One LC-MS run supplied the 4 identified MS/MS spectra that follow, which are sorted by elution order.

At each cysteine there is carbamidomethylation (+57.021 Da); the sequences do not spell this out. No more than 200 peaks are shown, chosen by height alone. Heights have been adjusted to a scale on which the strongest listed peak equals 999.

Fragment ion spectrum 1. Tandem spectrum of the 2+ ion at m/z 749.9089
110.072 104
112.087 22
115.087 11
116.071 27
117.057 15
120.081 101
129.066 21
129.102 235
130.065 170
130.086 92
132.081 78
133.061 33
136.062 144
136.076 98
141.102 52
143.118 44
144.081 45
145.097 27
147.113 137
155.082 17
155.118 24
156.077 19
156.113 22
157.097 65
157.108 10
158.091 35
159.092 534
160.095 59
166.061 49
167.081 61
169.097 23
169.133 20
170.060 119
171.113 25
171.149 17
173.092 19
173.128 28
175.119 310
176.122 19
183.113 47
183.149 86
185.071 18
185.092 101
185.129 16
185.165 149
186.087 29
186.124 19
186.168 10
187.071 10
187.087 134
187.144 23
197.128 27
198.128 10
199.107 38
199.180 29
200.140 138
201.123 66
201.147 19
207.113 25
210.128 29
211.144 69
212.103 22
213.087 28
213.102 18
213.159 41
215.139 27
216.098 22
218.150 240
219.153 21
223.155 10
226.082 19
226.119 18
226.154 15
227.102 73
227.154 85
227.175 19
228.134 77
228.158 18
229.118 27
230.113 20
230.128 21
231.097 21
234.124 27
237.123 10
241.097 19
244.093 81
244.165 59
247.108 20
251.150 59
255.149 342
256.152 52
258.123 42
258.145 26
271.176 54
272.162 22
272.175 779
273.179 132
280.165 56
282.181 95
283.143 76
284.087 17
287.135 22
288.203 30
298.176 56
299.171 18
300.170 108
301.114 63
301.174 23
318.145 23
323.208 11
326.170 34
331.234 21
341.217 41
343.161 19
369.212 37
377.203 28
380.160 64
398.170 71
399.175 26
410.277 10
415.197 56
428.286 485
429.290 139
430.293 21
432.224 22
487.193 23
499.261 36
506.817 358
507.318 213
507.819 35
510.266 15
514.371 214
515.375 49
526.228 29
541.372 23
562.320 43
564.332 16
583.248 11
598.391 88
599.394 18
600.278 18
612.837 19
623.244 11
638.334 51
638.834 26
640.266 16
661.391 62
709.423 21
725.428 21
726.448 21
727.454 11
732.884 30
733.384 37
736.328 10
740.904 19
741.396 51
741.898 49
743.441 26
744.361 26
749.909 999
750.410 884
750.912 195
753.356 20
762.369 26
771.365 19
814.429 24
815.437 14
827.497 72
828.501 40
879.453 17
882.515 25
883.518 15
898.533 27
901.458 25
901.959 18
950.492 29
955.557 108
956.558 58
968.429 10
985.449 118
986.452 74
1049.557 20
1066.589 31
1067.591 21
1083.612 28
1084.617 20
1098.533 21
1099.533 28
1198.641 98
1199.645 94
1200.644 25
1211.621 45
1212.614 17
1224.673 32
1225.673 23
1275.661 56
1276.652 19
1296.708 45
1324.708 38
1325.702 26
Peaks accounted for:
147.113 → y1
218.150 → y2
331.234 → y3
428.286 → y4
541.372 → y5
598.391 → y6
726.448 → y7
827.497 → y8
898.533 → y9
955.557 → y10
1083.612 → y11
1198.641 → y12
300.170 → b2
415.197 → b3
600.278 → b5
129.102 → y1-H2O
130.086 → y1-NH3
200.140 → y2-H2O
201.123 → y2-NH3
410.277 → y4-H2O
709.423 → y7-NH3
1066.589 → y11-NH3
526.228 → b4-NH3
583.248 → b5-NH3
272.175 → a2
212.103 → internal-GAT-H2O
230.113 → internal-GAT
282.181 → internal-PIA
287.135 → internal-TQG
299.171 → internal-QGL
301.114 → internal-DQG
159.092 → immonium W
160.095 → immonium W iso1
219.153 → y2 iso1
273.179 → a2 iso1
301.174 → b2 iso1
429.290 → y4 iso1
430.293 → y4 iso2
599.394 → y6 iso1
727.454 → y7 iso1
828.501 → y8 iso1
956.558 → y10 iso1
1067.591 → y11-NH3 iso1
1084.617 → y11 iso1
1199.645 → y12 iso1
1200.644 → y12 iso2
Proposed peptide: WIDQGATQGLPIAK selected as M+1 (90%)
Modifications: none
Chemical formula: C68H108N18O20
Apparently also in the isolation window: WANDIRNDLLIR, 2+, precursor 749.91. Ions: y1 175.119, b2 258.123, y2 288.203, b4 487.193, y4 514.371, y6 743.441, b8 985.449, b9 1098.533, b10 1211.621, b11 1324.708

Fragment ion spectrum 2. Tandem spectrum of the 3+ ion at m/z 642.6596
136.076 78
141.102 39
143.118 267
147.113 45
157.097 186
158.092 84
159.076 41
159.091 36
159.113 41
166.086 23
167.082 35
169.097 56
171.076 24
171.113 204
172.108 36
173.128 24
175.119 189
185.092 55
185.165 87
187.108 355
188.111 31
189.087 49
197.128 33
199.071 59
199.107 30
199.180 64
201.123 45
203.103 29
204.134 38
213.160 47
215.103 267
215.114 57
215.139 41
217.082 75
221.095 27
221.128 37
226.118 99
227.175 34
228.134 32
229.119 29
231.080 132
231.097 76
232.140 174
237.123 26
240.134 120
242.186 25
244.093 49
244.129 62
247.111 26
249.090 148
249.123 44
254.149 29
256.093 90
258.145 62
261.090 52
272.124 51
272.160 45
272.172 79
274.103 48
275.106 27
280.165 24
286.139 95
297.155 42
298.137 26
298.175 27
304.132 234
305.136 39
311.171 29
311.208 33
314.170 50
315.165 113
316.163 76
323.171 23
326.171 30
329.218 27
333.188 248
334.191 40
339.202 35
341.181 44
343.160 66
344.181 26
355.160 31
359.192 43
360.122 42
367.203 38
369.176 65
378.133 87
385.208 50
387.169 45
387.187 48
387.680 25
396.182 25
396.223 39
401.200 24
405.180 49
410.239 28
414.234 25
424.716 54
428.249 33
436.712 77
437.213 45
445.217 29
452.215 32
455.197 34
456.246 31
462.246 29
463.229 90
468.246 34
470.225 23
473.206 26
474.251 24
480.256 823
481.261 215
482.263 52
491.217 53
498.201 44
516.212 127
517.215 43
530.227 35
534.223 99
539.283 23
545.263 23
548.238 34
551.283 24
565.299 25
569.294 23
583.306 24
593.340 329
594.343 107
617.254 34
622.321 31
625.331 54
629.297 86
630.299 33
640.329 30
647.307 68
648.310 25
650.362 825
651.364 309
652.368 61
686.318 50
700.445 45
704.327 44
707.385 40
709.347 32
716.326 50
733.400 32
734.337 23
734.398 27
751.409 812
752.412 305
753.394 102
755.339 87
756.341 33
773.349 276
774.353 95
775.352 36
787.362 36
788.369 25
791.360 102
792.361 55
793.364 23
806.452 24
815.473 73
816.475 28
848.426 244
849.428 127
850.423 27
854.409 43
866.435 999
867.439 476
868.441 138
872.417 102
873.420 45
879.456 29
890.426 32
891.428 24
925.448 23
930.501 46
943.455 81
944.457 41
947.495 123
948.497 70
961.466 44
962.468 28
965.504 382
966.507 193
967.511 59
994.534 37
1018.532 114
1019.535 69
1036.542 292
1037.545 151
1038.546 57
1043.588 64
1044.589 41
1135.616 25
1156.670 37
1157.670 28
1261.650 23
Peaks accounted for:
175.119 → y1
232.140 → y2
333.188 → y3
480.256 → y4
593.340 → y5
650.362 → y6
751.409 → y7
866.435 → y8
965.504 → y9
1036.542 → y10
1135.616 → y11
640.329 → y13++
157.097 → b2
304.132 → b3
405.180 → b4
534.223 → b5
647.307 → b6
704.327 → b7
791.360 → b8
890.426 → b9
961.466 → b10
158.092 → y1-NH3
215.114 → y2-NH3
316.163 → y3-NH3
462.246 → y4-H2O
463.229 → y4-NH3
733.400 → y7-H2O
367.203 → y7-H2O++
848.426 → y8-H2O
424.716 → y8-H2O++
947.495 → y9-H2O
474.251 → y9-H2O++
1018.532 → y10-H2O
1261.650 → y13-H2O
240.134 → b3-CH4SO
341.181 → b4-CH4SO
387.169 → b4-H2O
470.225 → b5-CH4SO
516.212 → b5-H2O
583.306 → b6-CH4SO
629.297 → b6-H2O
686.318 → b7-H2O
773.349 → b8-H2O
872.417 → b9-H2O
943.455 → b10-H2O
143.118 → internal-LG-CO
159.076 → internal-TG
159.113 → internal-SV-CO
169.097 → internal-SV-H2O
171.113 → internal-LG
187.108 → internal-SV
189.087 → internal-DT-CO
199.071 → internal-DT-H2O
203.103 → internal-TE-CO
215.103 → internal-VD
217.082 → internal-DT
221.095 → internal-M[Oxidation]T-CO
221.128 → internal-FT-CO
226.118 → internal-GSV-H2O
231.080 → internal-M[Oxidation]T-H2O
231.097 → internal-TE
244.129 → internal-GSV
247.111 → internal-VM[Oxidation]
249.090 → internal-M[Oxidation]T
249.123 → internal-FT
254.149 → internal-TGI-H2O
256.093 → internal-DTG-H2O
258.145 → internal-LGS
272.160 → internal-TGI
274.103 → internal-DTG
286.139 → internal-AVD
315.165 → internal-GSVA
326.171 → internal-TEL-H2O
344.181 → internal-TEL
360.122 → internal-M[Oxidation]TE-H2O
378.133 → internal-M[Oxidation]TE
385.208 → internal-VAVD
387.187 → internal-ELGS
401.200 → internal-TELG
491.217 → internal-M[Oxidation]TEL
188.111 → internal-SV iso1
305.136 → b3 iso1
334.191 → y3 iso1
481.261 → y4 iso1
482.263 → y4 iso2
517.215 → b5-H2O iso1
594.343 → y5 iso1
630.299 → b6-H2O iso1
648.310 → b6 iso1
651.364 → y6 iso1
652.368 → y6 iso2
734.398 → y7-H2O iso1
752.412 → y7 iso1
774.353 → b8-H2O iso1
775.352 → b8-H2O iso2
792.361 → b8 iso1
793.364 → b8 iso2
849.428 → y8-H2O iso1
850.423 → y8-H2O iso2
867.439 → y8 iso1
868.441 → y8 iso2
873.420 → b9-H2O iso1
891.428 → b9 iso1
944.457 → b10-H2O iso1
948.497 → y9-H2O iso1
962.468 → b10 iso1
966.507 → y9 iso1
967.511 → y9 iso2
1019.535 → y10-H2O iso1
1037.545 → y10 iso1
1038.546 → y10 iso2
Proposed peptide: GVM[Oxidation]TELGSVAVDTGIFTGR (99%)
Modifications: oxidation on M3
Chemical formula: C82H136N22O29S
Protein match: Phosphoenolpyruvate carboxykinase (ATP) (pckA, B6EGP7)
Organism: Aliivibrio salmonicida

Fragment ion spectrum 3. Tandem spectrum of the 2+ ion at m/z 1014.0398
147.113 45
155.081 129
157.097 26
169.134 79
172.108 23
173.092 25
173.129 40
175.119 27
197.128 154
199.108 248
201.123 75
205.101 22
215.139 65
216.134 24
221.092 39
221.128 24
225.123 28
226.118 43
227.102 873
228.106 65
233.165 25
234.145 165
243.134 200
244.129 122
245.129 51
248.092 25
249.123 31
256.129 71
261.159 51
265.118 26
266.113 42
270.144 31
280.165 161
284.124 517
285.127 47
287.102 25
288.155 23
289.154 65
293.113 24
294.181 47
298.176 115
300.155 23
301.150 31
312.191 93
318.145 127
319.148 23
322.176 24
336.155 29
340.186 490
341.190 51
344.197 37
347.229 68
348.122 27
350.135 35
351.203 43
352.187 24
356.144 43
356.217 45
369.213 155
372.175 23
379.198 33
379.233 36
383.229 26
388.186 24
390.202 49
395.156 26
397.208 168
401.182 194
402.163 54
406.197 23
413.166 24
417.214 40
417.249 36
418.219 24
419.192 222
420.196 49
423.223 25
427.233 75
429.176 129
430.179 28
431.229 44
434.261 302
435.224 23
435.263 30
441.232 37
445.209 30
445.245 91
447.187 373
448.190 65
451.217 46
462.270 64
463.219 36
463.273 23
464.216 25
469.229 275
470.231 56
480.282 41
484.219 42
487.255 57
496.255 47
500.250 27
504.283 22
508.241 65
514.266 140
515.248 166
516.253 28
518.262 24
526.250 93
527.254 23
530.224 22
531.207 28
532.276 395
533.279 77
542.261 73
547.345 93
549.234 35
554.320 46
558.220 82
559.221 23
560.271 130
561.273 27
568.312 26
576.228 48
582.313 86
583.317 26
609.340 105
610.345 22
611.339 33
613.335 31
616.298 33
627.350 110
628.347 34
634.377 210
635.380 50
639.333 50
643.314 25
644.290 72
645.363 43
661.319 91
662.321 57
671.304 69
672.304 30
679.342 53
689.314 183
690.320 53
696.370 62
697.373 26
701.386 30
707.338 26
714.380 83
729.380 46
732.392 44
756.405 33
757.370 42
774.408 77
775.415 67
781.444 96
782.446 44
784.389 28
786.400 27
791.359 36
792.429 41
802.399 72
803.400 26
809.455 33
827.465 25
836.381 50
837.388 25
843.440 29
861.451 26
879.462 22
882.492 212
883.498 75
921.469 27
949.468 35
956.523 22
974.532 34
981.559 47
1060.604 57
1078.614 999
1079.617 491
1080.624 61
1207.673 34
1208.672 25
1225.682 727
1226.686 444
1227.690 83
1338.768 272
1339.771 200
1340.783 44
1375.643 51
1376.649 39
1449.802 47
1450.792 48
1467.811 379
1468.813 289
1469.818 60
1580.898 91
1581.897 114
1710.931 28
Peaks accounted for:
147.113 → y1
234.145 → y2
347.229 → y3
434.261 → y4
547.345 → y5
634.377 → y6
781.444 → y7
882.492 → y8
981.559 → y9
1078.614 → y10
1225.682 → y11
1338.768 → y12
1467.811 → y13
1580.898 → y14
221.092 → b2
318.145 → b3
447.187 → b4
560.271 → b5
689.314 → b6
802.399 → b7
949.468 → b8
216.134 → y2-H2O
1060.604 → y10-H2O
1207.673 → y11-H2O
1449.802 → y13-H2O
1450.792 → y13-NH3
429.176 → b4-H2O
542.261 → b5-H2O
671.304 → b6-H2O
784.389 → b7-H2O
419.192 → a4
532.276 → a5
661.319 → a6
774.408 → a7
921.469 → a8
266.113 → internal-GPE-H2O
270.144 → internal-SIS-H2O
280.165 → internal-PVT-H2O
284.124 → internal-GPE
288.155 → internal-SIS
298.176 → internal-PVT
322.176 → internal-PEI-H2O
336.155 → internal-TFS
340.186 → internal-PEI
344.197 → internal-FPV
356.217 → internal-IEI
372.175 → internal-EIE
390.202 → internal-EIF
397.208 → internal-GPEI
435.224 → internal-VTFS
445.245 → internal-FPVT
469.229 → internal-PEIE
487.255 → internal-EIFP
582.313 → internal-PEIEI
645.363 → internal-PVTFSI
729.380 → internal-PEIEIF
285.127 → internal-GPE iso1
319.148 → b3 iso1
341.190 → internal-PEI iso1
420.196 → a4 iso1
430.179 → b4-H2O iso1
435.263 → y4 iso1
448.190 → b4 iso1
470.231 → internal-PEIE iso1
533.279 → a5 iso1
561.273 → b5 iso1
583.317 → internal-PEIEI iso1
635.380 → y6 iso1
662.321 → a6 iso1
672.304 → b6-H2O iso1
690.320 → b6 iso1
775.415 → a7 iso1
782.446 → y7 iso1
803.400 → b7 iso1
883.498 → y8 iso1
1079.617 → y10 iso1
1080.624 → y10 iso2
1208.672 → y11-H2O iso1
1226.686 → y11 iso1
1227.690 → y11 iso2
1339.771 → y12 iso1
1340.783 → y12 iso2
1468.813 → y13 iso1
1469.818 → y13 iso2
1581.897 → y14 iso1
Proposed peptide: YGPEIEIFPVTFSISLSK (99%)
Modifications: none
Chemical formula: C97H147N19O28
Protein match: Lipoprotein (VSAL_II0370, B6EQZ4)
Organism: Aliivibrio salmonicida

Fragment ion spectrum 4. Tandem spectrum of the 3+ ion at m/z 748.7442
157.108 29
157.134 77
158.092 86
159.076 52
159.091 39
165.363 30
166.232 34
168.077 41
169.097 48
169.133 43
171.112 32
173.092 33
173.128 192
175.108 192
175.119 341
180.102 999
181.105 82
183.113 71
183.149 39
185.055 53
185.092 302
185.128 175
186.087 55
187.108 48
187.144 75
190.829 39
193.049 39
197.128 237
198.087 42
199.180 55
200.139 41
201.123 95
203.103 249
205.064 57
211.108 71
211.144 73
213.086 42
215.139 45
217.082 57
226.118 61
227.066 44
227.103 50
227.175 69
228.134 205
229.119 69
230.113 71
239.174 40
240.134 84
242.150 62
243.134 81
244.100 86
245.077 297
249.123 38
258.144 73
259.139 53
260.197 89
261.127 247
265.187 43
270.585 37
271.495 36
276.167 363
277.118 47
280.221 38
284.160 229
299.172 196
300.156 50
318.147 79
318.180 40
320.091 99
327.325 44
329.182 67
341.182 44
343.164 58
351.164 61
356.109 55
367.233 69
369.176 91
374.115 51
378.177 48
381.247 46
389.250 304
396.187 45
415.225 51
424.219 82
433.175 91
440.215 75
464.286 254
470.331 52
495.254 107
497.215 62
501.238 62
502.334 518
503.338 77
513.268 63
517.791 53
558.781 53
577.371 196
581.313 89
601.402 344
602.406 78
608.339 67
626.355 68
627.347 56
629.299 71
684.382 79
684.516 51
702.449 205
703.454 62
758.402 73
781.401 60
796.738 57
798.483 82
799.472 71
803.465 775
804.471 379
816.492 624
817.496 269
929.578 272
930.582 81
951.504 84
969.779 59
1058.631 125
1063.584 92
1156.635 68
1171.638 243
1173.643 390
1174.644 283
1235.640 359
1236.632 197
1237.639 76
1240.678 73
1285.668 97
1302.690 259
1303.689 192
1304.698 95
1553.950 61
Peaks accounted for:
175.119 → y1
276.167 → y2
389.250 → y3
502.334 → y4
601.402 → y5
702.449 → y6
816.492 → y7
929.578 → y8
1173.643 → y10
1302.690 → y11
203.103 → b2
758.402 → b8
157.108 → y1-H2O
158.092 → y1-NH3
259.139 → y2-NH3
798.483 → y7-H2O
799.472 → y7-NH3
1285.668 → y11-NH3
185.092 → b2-H2O
284.160 → b3-H2O
513.268 → b6-H2O
626.355 → b7-H2O
175.108 → a2
230.113 → internal-SAA
240.134 → internal-VSA-H2O
258.144 → internal-VSA
299.172 → internal-ALN
329.182 → internal-LNT
503.338 → y4 iso1
602.406 → y5 iso1
703.454 → y6 iso1
817.496 → y7 iso1
930.582 → y8 iso1
1174.644 → y10 iso1
1303.689 → y11 iso1
1304.698 → y11 iso2
Proposed peptide: TTVSAALNALEDELNTVLLTR (99%)
Modifications: none
Chemical formula: C96H166N26O35
Protein match: HTH-type transcriptional regulator, LysR-family (VSAL_II1044, B6ESV0)
Organism: Aliivibrio salmonicida

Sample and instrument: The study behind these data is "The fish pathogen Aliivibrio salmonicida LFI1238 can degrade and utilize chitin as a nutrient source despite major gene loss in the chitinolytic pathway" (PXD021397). Sample origin: Aliivibrio salmonicida LFI1238. Sample conditions: strain: LFI1238; medium: minimal medium with 1% beta-chitin as sole carbon source; time: mid-exponential phase. The proteins were cleaved with trypsin. MS/MS on Q Exactive, fragmentation by HCD.